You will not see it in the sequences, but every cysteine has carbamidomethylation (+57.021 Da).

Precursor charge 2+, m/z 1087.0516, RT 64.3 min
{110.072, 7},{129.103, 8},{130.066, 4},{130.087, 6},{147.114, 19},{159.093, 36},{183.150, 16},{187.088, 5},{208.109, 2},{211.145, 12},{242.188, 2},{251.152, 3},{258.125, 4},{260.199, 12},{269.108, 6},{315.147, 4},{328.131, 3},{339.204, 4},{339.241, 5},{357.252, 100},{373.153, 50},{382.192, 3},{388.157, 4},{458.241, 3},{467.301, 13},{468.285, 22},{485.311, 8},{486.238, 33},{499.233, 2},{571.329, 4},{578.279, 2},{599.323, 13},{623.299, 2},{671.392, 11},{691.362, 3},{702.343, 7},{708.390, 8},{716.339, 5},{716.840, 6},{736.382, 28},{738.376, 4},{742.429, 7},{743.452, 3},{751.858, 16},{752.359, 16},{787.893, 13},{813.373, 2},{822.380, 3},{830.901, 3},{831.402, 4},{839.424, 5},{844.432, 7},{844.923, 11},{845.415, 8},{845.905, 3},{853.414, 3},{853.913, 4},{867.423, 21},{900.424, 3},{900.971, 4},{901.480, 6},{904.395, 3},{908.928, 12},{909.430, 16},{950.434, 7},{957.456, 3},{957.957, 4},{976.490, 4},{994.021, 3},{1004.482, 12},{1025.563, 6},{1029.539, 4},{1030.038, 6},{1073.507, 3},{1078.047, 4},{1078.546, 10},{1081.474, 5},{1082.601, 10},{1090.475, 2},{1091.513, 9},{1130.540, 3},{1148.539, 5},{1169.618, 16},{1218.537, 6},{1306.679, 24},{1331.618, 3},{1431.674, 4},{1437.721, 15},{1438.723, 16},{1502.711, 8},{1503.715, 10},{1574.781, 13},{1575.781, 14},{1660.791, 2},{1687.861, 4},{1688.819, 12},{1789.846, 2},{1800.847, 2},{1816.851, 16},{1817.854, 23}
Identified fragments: 147.114 (y_1) | 260.199 (y_2) | 357.252 (y_3) | 485.311 (y_4) | 671.392 (y_5) | 742.429 (y_6) | 1025.563 (y_8) | 1169.618 (y_10) | 1306.679 (y_11) | 1437.721 (y_12) | 1574.781 (y_13) | 787.893 (y_13^2) | 1687.861 (y_14) | 844.432 (y_14^2) | 900.971 (y_15^2) | 994.021 (y_16^2) | 1029.539 (y_17^2) | 373.153 (b_3) | 486.238 (b_4) | 599.323 (b_5) | 736.382 (b_6) | 867.423 (b_7) | 1004.482 (b_8) | 1091.513 (b_9) | 1148.539 (b_10) | 623.299 (b_11^2) | 1431.674 (b_12) | 716.339 (b_12^2) | 1502.711 (b_13) | 751.858 (b_13^2) | 1816.851 (b_15) | 908.928 (b_15^2) | 957.456 (b_16^2) | 129.103 (y_1-H2O) | 130.087 (y_1-NH3) | 242.188 (y_2-H2O) | 339.241 (y_3-H2O) | 467.301 (y_4-H2O) | 468.285 (y_4-NH3) | 1073.507 (b_9-H2O) | 458.241 (a_4) | 571.329 (a_5) | 708.390 (a_6) | 839.424 (a_7) | 976.490 (a_8) | 1078.047 (parent-H2O^2) | 1078.546 (parent-NH3^2) | 183.150 (internal PL-CO) | 211.145 (internal PL) | 251.152 (internal LH) | 258.125 (internal AW) | 269.108 (internal HM) | 315.147 (internal WQ) | 339.204 (internal QPL) | 382.192 (internal LHM) | 110.072 (H immonium) | 159.093 (W immonium) | 716.840 (b_12^2 isotope) | 752.359 (b_13^2 isotope) | 901.480 (y_15^2 isotope) | 909.430 (b_15^2 isotope) | 957.957 (b_16^2 isotope) | 1030.038 (y_17^2 isotope) | 1438.723 (y_12 isotope) | 1503.715 (b_13 isotope) | 1575.781 (y_13 isotope) | 1817.854 (b_15 isotope)
Proposed peptide: DAWLLHMHSGPWAWQPLK
Reliability: 99%
Runners-up: n/a
Formula: C104H145N27O23S
Explained intensity: 85%
Bond coverage: 17 of 17
Organism: Homo sapiens
Measured neutral mass: 2172.089 Da

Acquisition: The sample originates from Homo sapiens. Digestion of the proteins employed trypsin. How were the ions fragmented? By HCD.